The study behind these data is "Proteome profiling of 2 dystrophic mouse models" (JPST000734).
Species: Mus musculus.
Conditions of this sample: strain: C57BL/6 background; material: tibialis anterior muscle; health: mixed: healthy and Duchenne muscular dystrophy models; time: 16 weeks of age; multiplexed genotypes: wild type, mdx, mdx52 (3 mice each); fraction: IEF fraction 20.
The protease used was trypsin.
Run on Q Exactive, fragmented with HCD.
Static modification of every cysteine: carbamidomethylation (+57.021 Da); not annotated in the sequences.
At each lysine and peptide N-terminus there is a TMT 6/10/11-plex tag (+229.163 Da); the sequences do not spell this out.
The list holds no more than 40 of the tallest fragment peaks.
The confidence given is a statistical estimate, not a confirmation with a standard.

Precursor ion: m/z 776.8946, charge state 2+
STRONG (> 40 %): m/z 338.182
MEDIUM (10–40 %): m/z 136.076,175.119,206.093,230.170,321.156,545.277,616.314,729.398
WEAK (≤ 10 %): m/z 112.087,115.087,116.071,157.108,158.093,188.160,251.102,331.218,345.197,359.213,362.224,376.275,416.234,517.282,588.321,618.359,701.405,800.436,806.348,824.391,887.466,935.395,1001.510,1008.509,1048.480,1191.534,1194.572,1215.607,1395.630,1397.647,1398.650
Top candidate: EGQ(+0.98)ALASNVDYR
ID confidence: firm
Modifications: deamidation on Q3; Calculated mass: 1551.7732 Da; Precursor error: +0.9 ppm; Backbone bonds with an ion: 10 of 11; Order not shown by the fragments: V9-D10
Peak assignments: 175.12 y1, 338.18 y2, 824.39 y7, 1008.51 y9, 1194.57 y11, 359.21 b1, 416.23 b2, 545.28 b3, 616.31 b4, 729.40 b5, 800.44 b6, 887.47 b7, 1001.51 b8, 1215.61 b10, 157.11 y1-H2O, 158.09 y1-NH3, 321.16 y2-NH3, 331.22 a1, 517.28 a3, 588.32 a4, 701.41 a5, 112.09 imm. R-NH3, 136.08 imm. Y, 230.17 cleaved tag